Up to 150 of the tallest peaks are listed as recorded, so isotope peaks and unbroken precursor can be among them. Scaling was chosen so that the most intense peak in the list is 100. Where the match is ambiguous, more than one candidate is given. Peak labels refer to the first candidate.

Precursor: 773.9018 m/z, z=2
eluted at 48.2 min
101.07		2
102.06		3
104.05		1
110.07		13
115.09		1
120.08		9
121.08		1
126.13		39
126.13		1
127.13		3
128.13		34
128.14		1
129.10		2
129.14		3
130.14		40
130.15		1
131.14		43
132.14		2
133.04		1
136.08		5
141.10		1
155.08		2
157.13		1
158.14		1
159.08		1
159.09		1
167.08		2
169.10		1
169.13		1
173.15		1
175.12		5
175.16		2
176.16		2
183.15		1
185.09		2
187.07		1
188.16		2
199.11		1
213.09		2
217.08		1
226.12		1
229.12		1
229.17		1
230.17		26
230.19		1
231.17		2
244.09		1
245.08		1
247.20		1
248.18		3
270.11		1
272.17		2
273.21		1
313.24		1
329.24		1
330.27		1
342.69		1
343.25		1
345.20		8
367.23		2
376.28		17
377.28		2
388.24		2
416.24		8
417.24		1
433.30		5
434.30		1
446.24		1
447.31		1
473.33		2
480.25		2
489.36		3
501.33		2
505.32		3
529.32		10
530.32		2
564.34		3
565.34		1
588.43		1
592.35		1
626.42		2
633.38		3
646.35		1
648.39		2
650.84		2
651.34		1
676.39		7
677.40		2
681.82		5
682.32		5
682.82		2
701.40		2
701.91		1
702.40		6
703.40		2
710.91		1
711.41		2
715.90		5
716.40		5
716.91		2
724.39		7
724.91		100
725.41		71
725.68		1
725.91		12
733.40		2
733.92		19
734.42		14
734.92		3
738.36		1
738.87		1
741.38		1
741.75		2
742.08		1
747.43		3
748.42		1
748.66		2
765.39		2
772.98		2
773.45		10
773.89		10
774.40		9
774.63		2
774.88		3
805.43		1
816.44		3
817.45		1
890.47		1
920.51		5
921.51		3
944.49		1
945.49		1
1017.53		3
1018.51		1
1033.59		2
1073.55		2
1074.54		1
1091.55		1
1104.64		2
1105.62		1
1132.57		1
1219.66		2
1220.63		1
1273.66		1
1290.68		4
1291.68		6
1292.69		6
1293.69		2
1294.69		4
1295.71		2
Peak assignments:
376.28: y1
505.32: y2
633.38: y3
345.20: b1
416.24: b2
529.32: b3
676.39: b4
747.43: b5
702.40: y4-H3PO4
920.51: y6-H3PO4
1033.59: y7-H3PO4
1104.64: y8-H3PO4
816.44: b6-H3PO4
1073.55: b8-H3PO4
388.24: a2
501.33: a3
648.39: a4
724.91: parent-H3PO4²⁺
765.39: parent-NH3²⁺
101.07: immonium Q
102.06: immonium E
120.08: immonium F
230.17: tag ion
126.13: reporter
126.13: reporter
127.13: reporter
128.13: reporter
128.14: reporter
129.14: reporter
130.14: reporter
131.14: reporter
121.08: immonium F isotope
132.14: reporter isotope
231.17: tag ion isotope
377.28: y1 isotope
417.24: b2 isotope
530.32: b3 isotope
677.40: b4 isotope
703.40: y4-H3PO4 isotope
725.41: parent-H3PO4²⁺ isotope
725.91: parent-H3PO4²⁺ 2nd isotope
817.45: b6-H3PO4 isotope
921.51: y6-H3PO4 isotope
Peptide candidates:
- [TMT6plex]-DALFAS[Phospho]QEK[TMT6plex] 0.99
Modified residues: a TMT 6/10/11-plex tag on the N-terminus, phosphorylation on S6 and a TMT 6/10/11-plex tag on K9
Molecular formula: C60[13C]8H110N13[15N]2O23P
Theoretical neutral mass: 1545.7846 Da
Share of listed intensity explained: 65%
Bond coverage: 8 of 8
Protein: Peroxisomal biogenesis factor 19 (Pex19, Q8VCI5)
Position in protein: 61-69
Organism: Mus musculus
Measured neutral mass: 1545.789 Da
Order not fixed by the main ion series: none

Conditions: Species of origin: Mus musculus. Sample details: material: liver; extract: phosphopeptides (IMAC enrichment). Proteins were proteolysed with trypsin. Data were collected with HCD fragmentation on Q Exactive Plus.